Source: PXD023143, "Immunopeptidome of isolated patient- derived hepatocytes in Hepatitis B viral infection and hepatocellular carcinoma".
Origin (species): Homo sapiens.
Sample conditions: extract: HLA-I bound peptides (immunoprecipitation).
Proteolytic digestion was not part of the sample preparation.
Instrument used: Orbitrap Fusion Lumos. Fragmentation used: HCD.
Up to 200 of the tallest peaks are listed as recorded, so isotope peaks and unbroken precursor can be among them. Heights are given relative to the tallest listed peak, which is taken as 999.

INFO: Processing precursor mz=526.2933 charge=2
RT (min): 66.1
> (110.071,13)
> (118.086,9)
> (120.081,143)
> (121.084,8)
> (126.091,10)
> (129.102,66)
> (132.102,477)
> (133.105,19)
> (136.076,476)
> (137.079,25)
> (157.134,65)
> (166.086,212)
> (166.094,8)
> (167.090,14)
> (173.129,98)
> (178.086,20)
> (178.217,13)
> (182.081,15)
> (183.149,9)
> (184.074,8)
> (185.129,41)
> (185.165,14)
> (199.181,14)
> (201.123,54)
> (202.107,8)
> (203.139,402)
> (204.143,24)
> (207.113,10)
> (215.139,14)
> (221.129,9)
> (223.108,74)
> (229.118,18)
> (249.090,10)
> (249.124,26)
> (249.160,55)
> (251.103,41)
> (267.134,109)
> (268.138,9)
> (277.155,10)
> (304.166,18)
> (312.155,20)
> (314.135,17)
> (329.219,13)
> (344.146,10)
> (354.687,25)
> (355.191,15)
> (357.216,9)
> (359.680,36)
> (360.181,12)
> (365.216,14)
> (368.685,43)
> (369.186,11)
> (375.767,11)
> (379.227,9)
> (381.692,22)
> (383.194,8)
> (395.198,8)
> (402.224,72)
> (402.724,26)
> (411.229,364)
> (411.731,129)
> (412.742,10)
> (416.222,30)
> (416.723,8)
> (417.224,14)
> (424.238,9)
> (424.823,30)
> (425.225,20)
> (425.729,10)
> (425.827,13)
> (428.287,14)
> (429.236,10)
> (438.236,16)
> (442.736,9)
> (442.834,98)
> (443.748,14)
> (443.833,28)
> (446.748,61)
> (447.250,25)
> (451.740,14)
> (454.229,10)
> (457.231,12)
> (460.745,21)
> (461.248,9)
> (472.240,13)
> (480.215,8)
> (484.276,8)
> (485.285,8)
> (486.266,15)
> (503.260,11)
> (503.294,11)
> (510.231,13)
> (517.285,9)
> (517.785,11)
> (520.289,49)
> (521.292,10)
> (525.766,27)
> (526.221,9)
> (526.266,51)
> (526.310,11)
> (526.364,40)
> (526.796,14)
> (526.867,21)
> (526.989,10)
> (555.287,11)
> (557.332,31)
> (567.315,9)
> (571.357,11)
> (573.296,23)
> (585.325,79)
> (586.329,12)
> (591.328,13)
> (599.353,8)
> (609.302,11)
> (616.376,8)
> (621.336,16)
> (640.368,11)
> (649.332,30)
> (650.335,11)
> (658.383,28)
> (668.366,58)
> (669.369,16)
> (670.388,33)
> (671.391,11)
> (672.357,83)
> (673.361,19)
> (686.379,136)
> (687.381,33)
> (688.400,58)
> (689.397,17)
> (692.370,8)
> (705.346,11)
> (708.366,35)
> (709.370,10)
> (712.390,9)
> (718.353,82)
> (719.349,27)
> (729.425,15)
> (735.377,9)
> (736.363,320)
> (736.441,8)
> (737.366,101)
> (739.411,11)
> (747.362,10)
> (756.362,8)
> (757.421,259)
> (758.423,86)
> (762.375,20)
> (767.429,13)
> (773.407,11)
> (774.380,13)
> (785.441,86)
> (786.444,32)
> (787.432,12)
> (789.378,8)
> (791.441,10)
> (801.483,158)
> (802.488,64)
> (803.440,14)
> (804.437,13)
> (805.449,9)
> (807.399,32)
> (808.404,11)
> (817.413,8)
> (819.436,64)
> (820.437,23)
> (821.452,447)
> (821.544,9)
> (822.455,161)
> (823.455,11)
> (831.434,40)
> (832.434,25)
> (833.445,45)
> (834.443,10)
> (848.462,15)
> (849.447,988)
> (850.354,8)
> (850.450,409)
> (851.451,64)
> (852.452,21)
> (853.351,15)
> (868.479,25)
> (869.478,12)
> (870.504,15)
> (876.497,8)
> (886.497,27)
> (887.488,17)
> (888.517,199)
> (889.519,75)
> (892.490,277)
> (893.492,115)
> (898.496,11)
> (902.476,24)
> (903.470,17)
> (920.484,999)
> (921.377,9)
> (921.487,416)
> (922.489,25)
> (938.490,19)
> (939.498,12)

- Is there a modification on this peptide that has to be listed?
  No modifications to list.

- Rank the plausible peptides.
  YSLRESLAL
Estimated probability: 99%

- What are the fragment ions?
  132.102 y1 +L, 203.139 y2 +A, 688.400 y6, 801.483 y7 +L, 888.517 y8 +S, 251.103 b2 +YS, 520.289 b4 +LR, 649.332 b5 +E, 736.363 b6 +S, 368.685 b6 2+, 849.447 b7 +L, 425.225 b7 2+, 920.484 b8 +A, 460.745 b8 2+, 185.129 y2-H2O, 670.388 y6-H2O, 870.504 y8-H2O, 503.260 b4-NH3, 718.353 b6-H2O, 359.680 b6-H2O 2+, 831.434 b7-H2O, 416.222 b7-H2O 2+, 902.476 b8-H2O, 451.740 b8-H2O 2+, 223.108 a2, 621.336 a5, 708.366 a6, 821.452 a7, 892.490 a8, 517.285 precursor-H2O 2+, 517.785 precursor-NH3 2+, 173.129 int SL-CO, 201.123 int SL, 486.266 int SLRE, 136.076 imm(Y), 133.105 y1 isotope, 137.079 imm(Y) isotope, 204.143 y2 isotope, 360.181 b6-H2O 2+ isotope, 369.186 b6 2+ isotope, 416.723 b7-H2O 2+ isotope, 425.729 b7 2+ isotope, 461.248 b8 2+ isotope, 521.292 b4 isotope, 650.335 b5 isotope, 671.391 y6-H2O isotope, 689.397 y6 isotope, 709.370 a6 isotope, 737.366 b6 isotope, 802.488 y7 isotope, 822.455 a7 isotope, 823.455 a7 2nd isotope, 832.434 b7-H2O isotope, 850.450 b7 isotope, 851.451 b7 2nd isotope, 852.452 b7 3rd isotope, 889.519 y8 isotope, 893.492 a8 isotope, 921.487 b8 isotope, 922.489 b8 2nd isotope